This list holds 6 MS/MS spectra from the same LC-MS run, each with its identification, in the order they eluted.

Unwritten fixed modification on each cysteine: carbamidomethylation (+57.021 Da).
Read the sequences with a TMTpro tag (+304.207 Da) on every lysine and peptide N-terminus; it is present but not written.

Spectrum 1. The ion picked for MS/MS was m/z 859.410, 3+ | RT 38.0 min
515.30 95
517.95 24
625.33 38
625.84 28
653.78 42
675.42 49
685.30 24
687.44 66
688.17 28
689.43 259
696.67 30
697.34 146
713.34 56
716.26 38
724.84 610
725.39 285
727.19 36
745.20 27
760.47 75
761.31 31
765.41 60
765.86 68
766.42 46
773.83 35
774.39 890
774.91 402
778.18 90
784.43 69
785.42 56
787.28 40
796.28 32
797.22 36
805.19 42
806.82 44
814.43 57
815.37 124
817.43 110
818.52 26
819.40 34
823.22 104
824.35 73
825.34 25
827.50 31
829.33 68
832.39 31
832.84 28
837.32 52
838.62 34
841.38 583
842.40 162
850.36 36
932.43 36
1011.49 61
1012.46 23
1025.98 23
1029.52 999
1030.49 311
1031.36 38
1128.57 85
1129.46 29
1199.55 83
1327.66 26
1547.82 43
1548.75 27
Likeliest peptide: TTSHTSDTNGAAVPDGQDENVR
How sure: secure, 99%
Molecular formula: C97[13C]7H167N31[15N]2O43
Backbone bonds with an ion: 9 of 21
Measured neutral mass: 2575.208 Da
Residues whose order the peaks leave open: T1-S6, T8-N9, G10-A11, Q17-R22
Peak identities: 515.30: y9^2; 517.95: b7^2; 625.33: b9^2; 689.43: b11^2; 724.84: b12^2; 760.47: y6; 761.31: y6 M+1; 774.39: b13^2; 817.43: y7; 818.52: y7 M+1; 823.22: b14^2; 829.33: y16^2; 932.43: y8; 1011.49: y9-H2O; 1029.52: y9; 1128.57: y10; 1129.46: y10 M+1; 1199.55: y11; 1327.66: y13; 1547.82: b13; 1548.75: b13 M+1

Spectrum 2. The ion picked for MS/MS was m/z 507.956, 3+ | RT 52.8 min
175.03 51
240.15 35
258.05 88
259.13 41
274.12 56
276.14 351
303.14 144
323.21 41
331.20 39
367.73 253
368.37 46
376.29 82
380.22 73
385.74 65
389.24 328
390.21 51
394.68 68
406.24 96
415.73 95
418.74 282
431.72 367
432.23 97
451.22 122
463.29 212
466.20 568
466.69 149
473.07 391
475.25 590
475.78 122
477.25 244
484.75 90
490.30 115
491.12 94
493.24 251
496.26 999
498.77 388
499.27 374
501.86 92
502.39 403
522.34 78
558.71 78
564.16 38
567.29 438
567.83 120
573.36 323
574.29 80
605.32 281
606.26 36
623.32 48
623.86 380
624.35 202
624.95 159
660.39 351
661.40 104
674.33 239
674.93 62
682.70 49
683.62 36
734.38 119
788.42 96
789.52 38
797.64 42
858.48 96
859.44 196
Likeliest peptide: TAQEQSALLTR
How sure: secure, 99%
Molecular formula: C58[13C]7H113N17[15N]2O22
Backbone bonds with an ion: 10 of 10
Measured neutral mass: 1520.846 Da
Residues whose order the peaks leave open: none
Peak identities: 175.03: y1; 276.14: y2; 331.20: y6^2; 385.74: y7-H2O^2; 389.24: y3; 390.21: y3 M+1; 394.68: y7^2; 406.24: b1; 431.72: b5^2; 466.20: b6-H2O^2; 475.25: b6^2; 477.25: b2; 502.39: y4; 567.29: b8^2; 573.36: y5; 574.29: y5 M+1; 605.32: b3; 606.26: b3 M+1; 623.86: b9^2; 660.39: y6; 661.40: y6 M+1; 674.33: b10^2; 734.38: b4; 788.42: y7; 789.52: y7 M+1

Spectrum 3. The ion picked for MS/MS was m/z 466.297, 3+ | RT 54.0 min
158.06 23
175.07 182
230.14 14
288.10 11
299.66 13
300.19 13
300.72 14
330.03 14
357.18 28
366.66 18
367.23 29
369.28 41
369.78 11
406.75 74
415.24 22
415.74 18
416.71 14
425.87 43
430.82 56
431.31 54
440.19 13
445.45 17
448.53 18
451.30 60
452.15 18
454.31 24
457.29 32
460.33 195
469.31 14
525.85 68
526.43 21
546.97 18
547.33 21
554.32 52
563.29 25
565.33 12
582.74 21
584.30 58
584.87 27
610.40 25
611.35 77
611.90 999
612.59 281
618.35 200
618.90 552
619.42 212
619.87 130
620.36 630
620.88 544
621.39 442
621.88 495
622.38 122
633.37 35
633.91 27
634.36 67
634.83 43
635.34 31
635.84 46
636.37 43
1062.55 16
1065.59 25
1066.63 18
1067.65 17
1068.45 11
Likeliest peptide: KLSLGDR
How sure: probable, 95%
Molecular formula: C49[13C]14H111N13[15N]4O17
Backbone bonds with an ion: 6 of 6
Measured neutral mass: 1395.869 Da
Residues whose order the peaks leave open: none
Peak identities: 158.06: y1-NH3; 175.07: y1; 369.28: b1^2; 425.87: b2^2; 460.33: y4; 525.85: b4^2; 547.33: y5; 554.32: b5^2; 611.90: b6^2

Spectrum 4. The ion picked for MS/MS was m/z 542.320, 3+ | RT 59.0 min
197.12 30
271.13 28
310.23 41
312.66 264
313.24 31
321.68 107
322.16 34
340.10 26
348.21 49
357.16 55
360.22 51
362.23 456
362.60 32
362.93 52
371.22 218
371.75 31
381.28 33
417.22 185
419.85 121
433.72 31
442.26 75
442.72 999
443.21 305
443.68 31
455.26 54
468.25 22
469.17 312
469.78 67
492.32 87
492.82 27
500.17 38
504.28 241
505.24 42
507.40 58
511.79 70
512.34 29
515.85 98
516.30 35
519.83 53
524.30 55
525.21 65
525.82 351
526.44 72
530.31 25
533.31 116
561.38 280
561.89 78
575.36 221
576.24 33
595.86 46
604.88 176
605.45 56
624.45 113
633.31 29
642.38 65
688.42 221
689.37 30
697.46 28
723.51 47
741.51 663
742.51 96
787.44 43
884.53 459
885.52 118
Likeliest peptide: HVTVPVIASGGAGR
How sure: secure, 99%
Molecular formula: C65[13C]7H122N20[15N]2O20
Backbone bonds with an ion: 10 of 13
Measured neutral mass: 1623.938 Da
Residues whose order the peaks leave open: V2-T3, G11-A12, G13-R14
Peak identities: 321.68: b3^2; 360.22: y4; 371.22: b4^2; 417.22: y5; 419.85: b5^2; 442.26: b1; 442.72: y10^2; 469.17: b6^2; 492.32: y11^2; 504.28: y6; 505.24: y6 M+1; 525.82: b7^2; 561.38: b8^2; 575.36: y7; 576.24: y7 M+1; 604.88: b9^2; 624.45: b3-H2O or b10-H2O^2; 642.38: b3; 688.42: y8; 689.37: y8 M+1; 697.46: b12^2; 723.51: b4-H2O; 741.51: b4; 742.51: b4 M+1; 787.44: y9; 884.53: y10; 885.52: y10 M+1

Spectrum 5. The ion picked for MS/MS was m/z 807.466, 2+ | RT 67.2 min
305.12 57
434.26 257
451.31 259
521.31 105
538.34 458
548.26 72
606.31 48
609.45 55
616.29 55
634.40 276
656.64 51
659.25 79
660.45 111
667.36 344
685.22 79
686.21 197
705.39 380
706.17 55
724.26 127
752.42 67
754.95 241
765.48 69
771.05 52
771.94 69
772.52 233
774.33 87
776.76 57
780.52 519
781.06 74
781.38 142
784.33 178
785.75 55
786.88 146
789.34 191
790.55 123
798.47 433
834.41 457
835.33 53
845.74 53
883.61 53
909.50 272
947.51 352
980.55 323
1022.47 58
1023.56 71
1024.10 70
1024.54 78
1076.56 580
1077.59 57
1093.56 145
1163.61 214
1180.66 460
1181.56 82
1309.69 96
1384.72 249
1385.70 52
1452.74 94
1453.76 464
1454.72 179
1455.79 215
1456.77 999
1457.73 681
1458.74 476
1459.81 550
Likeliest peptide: ESLAELESK
How sure: secure, 99%
Molecular formula: C58[13C]14H122N12[15N]4O24
Backbone bonds with an ion: 8 of 8
Measured neutral mass: 1612.917 Da
Residues whose order the peaks leave open: none
Peak identities: 434.26: b1; 451.31: y1; 521.31: b2; 538.34: y2; 606.31: a3; 616.29: b3-H2O; 634.40: b3; 667.36: y3; 705.39: b4; 780.52: y4; 798.47: precursor-H2O^2; 834.41: b5; 835.33: b5 M+1; 909.50: y5; 947.51: b6; 980.55: y6; 1076.56: b7; 1077.59: b7 M+1; 1093.56: y7; 1163.61: b8; 1180.66: y8; 1181.56: y8 M+1

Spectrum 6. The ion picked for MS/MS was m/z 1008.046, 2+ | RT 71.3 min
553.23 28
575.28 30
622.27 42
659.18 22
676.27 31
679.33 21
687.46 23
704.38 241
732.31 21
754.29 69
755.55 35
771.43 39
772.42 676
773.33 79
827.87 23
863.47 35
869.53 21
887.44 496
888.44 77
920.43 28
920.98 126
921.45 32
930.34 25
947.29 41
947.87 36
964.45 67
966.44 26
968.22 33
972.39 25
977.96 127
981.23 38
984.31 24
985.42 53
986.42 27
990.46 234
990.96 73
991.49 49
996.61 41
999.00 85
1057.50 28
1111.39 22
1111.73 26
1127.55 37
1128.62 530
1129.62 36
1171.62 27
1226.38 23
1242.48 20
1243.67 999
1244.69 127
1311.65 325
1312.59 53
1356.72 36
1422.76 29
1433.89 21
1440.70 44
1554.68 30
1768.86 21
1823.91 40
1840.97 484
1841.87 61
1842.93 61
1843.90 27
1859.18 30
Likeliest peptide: RNEPLVDDIGQLADR
How sure: secure, 99%
Molecular formula: C79[13C]7H144N24[15N]2O29
Backbone bonds with an ion: 7 of 14
Measured neutral mass: 2014.077 Da
Residues whose order the peaks leave open: P4-D7, G10-D14
Peak identities: 575.28: b2; 687.46: b3-NH3; 704.38: b3; 772.42: y7; 773.33: y7 M+1; 869.53: y8-H2O; 887.44: y8; 888.44: y8 M+1; 920.98: b14^2; 985.42: y9-NH3; 986.42: y9-NH3 M+1; 996.61: b6-NH3; 999.00: precursor-H2O^2; 1111.73: b7-NH3; 1128.62: b7; 1129.62: b7 M+1; 1243.67: b8; 1244.69: b8 M+1; 1311.65: y12; 1312.59: y12 M+1; 1356.72: b9; 1422.76: y13-H2O; 1440.70: y13; 1554.68: y14; 1823.91: b14-NH3; 1840.97: b14; 1841.87: b14 M+1

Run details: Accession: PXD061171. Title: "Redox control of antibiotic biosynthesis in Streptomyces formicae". Sample origin: Streptomyces formicae. Recorded for this sample: material: whole-cell biomass; medium: SFM agar; time: 5 days growth. Digested with trypsin. Which instrument and fragmentation? Orbitrap Eclipse and CID. The fragment scans are low resolution (about ±0.5 m/z).